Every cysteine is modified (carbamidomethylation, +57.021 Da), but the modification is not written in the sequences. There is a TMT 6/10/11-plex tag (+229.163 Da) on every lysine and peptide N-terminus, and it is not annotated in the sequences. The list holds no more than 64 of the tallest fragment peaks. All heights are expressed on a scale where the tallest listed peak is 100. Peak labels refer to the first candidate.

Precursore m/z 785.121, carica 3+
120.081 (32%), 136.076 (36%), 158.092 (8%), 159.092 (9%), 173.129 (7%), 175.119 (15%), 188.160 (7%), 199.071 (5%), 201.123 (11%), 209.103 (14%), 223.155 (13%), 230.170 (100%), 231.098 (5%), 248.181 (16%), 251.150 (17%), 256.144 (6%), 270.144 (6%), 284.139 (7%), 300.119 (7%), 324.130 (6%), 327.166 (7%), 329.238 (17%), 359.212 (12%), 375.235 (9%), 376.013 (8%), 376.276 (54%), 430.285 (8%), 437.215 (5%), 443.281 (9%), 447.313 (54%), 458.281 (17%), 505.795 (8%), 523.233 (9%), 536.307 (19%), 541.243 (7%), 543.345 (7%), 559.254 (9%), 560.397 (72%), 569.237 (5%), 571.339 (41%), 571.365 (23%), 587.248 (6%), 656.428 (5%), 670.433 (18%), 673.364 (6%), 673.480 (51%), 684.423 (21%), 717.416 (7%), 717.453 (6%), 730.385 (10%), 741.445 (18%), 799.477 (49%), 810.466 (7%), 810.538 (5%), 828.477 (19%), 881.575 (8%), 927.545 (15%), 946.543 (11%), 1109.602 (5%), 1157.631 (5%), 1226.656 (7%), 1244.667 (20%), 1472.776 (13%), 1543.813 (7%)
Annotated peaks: {"y1": 376.28, "y2": 447.31, "y3": 560.40, "y4": 673.48, "y5": 810.54, "y6": 881.58, "b1": 329.24, "b2": 443.28, "b3": 571.34, "b4": 684.42, "b5": 741.45, "b6": 828.48, "b7": 927.55, "b9": 1157.63, "b10": 1244.67, "b12": 1472.78, "b13": 1543.81, "y2-NH3": 430.29, "b6-H2O": 810.47, "b10-H2O": 1226.66, "a3": 543.35, "a4": 656.43, "int VT-CO": 173.13, "int VT": 201.12, "int AH": 209.10, "int HL-CO": 223.16, "int TE": 231.10, "int HL": 251.15, "int DAH": 324.13, "int IDAH": 437.22, "whole tag": 230.17}
Possible identities:
* VNQIGSVTESIDAHLLAK (99%)
Molecular formula: C98[13C]8H179N25[15N]2O32; Matched intensity: 61%; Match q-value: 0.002; Neutral mass: 2352.341 Da; Order not shown by the fragments: T8-E9, I11-D12

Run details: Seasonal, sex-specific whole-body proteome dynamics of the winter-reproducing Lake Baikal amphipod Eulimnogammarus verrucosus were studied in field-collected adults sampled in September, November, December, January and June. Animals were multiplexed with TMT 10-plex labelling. The sample: organism: Eulimnogammarus verrucosus; material: whole body; setting: lake littoral, field collected. The digesting enzyme was trypsin. MS/MS acquired on Q Exactive HF. Where isotope peaks gave a fragment's charge, it was converted to its singly charged m/z.